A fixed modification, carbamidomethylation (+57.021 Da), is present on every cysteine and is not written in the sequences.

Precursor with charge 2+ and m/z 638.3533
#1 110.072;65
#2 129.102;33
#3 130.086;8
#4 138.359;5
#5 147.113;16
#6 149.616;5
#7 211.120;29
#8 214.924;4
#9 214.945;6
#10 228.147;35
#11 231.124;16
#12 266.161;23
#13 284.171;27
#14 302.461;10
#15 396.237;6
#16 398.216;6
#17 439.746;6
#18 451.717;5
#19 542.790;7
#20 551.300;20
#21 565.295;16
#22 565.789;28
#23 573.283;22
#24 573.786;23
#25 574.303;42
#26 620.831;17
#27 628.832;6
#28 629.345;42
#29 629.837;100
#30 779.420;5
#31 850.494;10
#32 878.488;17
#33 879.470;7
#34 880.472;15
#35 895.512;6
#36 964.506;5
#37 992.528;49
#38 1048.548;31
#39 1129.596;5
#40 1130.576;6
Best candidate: ARPAPTGQVNHK (confidence 0.90)
Mods: none | Elemental formula: C54H90N20O16 | Explained intensity: 69% | Bond coverage: 6 of 11 | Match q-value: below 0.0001 | Protein: CDGSH iron-sulfur domain-containing protein 2 homologue (100117145, A0A7M7LLU7) | Location: 61-72 | Organism: Nasonia vitripennis | Order not shown by the fragments: A1-R2, P3-A4, P5-Q8
Peaks accounted for: precursor-NH3^2+ = 629.837; immonium H = 110.072; b(10) = 992.528; precursor-H2O^2+ = 629.345; b(2) = 228.147; y(1)-H2O = 129.102; y(10) = 1048.548; b(2)-NH3 = 211.120; y(2) = 284.171; y(2)-H2O = 266.161; b(9) = 878.488; b(11)^2+ = 565.295; y(1) = 147.113; y(8) = 880.472; a(9) = 850.494; y(1)-NH3 = 130.086; b(9)^2+ = 439.746; y(3) = 398.216; b(4) = 396.237; b(11) = 1129.596; b(8) = 779.420

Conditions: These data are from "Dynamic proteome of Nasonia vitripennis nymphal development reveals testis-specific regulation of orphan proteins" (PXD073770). Sample organism: Nasonia vitripennis. The peptides come from proteins digested with trypsin. The experiment used Q Exactive HF as its mass spectrometer.